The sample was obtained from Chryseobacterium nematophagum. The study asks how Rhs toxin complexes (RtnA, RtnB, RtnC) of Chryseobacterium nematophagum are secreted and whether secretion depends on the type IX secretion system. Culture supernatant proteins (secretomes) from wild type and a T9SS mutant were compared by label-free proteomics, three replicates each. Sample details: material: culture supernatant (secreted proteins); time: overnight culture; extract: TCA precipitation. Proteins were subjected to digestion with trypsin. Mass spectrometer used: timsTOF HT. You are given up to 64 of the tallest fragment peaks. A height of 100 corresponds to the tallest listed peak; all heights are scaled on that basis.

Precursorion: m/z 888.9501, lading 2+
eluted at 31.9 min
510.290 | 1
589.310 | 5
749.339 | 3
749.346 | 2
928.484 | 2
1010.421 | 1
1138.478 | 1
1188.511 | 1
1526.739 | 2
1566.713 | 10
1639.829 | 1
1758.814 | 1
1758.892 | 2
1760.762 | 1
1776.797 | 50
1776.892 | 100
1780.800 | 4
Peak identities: 928.484 y(10)+, 1526.739 y(16)+, 1639.829 y(17)+ +I, 1776.892 parent+
Proposed peptides:
1. HIGPETDVPAGDIGVGSR (low)
Measured neutral mass: 1775.886 Da